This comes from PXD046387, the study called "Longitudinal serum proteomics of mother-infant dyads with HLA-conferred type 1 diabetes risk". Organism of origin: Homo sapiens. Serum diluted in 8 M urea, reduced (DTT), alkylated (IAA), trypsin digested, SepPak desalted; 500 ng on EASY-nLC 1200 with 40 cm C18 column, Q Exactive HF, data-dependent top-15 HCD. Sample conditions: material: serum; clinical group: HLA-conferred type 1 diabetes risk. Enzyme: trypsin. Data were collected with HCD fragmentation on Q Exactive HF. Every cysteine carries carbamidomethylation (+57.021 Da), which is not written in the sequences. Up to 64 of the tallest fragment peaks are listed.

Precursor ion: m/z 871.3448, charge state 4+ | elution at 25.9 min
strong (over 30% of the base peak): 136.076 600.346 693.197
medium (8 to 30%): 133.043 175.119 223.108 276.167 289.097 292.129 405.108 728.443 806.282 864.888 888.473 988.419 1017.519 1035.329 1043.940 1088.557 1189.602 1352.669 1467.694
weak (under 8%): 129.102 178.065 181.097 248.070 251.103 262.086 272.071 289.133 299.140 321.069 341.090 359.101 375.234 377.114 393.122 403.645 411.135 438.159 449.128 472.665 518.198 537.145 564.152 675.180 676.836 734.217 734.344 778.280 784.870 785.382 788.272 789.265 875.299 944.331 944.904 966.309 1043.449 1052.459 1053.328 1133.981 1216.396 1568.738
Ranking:
1. CQCDELCSYYQSCCTDYTAECKPQVTR (very strong, 99%)
Calculated monoisotopic mass: 3481.3448 Da | Precursor error: +1.5 ppm | Explained intensity: 88% | Cleavages seen: 23 of 26 | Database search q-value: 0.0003 | Protein: Vitronectin (VTN, P04004) | Location: 38-64 | Organism: Homo sapiens | Precursor neutral mass: 3481.350 Da | Residues whose order the peaks leave open: C1-Q2, S8-Y9, P23-Q24
Marked peaks: {"133.043": "a1", "136.076": "Y immonium", "175.119": "y1", "223.108": "SY-CO internal", "248.070": "CS internal", "251.103": "SY internal", "262.086": "CT internal", "272.071": "b2-NH3", "276.167": "y2", "289.097": "b2", "289.133": "CK internal", "292.129": "YQ internal", "321.069": "CC internal", "359.101": "CTD-H2O internal", "375.234": "y3", "377.114": "CTD internal", "393.122": "CSY-H2O internal", "405.108": "CDE internal", "411.135": "CSY internal", "449.128": "b3", "537.145": "CCTD internal", "564.152": "b4", "600.346": "y5", "675.180": "b5-H2O", "676.836": "y11++", "693.197": "b5", "728.443": "y6", "734.344": "y12++", "784.870": "y13++", "788.272": "b6-H2O", "806.282": "b6", "864.888": "y14++", "888.473": "y7", "944.904": "y15++", "966.309": "b7", "988.419": "y16++", "1017.519": "y8", "1035.329": "b8-H2O", "1043.449": "y17-H2O++", "1043.940": "y17-NH3++", "1052.459": "y17++", "1088.557": "y9", "1133.981": "y18++", "1189.602": "y10", "1352.669": "y11", "1467.694": "y12", "1568.738": "y13"}